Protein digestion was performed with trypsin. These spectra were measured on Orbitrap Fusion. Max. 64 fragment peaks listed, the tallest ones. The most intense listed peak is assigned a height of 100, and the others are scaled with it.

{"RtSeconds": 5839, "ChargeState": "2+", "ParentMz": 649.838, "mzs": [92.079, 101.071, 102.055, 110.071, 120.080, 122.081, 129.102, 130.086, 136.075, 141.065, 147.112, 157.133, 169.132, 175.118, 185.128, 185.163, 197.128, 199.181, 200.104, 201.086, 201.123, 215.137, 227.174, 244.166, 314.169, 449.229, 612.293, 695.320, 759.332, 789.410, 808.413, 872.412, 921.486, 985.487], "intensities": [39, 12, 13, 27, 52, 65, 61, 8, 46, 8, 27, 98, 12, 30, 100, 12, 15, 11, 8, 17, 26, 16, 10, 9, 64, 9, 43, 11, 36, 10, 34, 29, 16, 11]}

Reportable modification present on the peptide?
Yes, list oxidation on M6.

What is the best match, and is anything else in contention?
{"LAELLM[+15.9949]YNSTK": 0.99}

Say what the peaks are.
147.112 y1 | 449.229 y4 | 612.293 y5 | 759.332 y6 | 872.412 y7 | 985.487 y8 | 185.128 b2 | 314.169 b3 | 129.102 y1-H2O | 130.086 y1-NH3 | 808.413 y7-CH4SO | 157.133 a2 | 199.181 int LL-CO | 201.086 int AE | 227.174 int LL | 102.055 immonium E | 136.075 immonium Y

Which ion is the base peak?
mz=185.128; ion=b2; description=the first 2 residues (LA), charge 1+

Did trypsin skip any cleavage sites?
Zero missed sites.

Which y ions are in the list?
y1, y4, y5, y6, y7 and y8.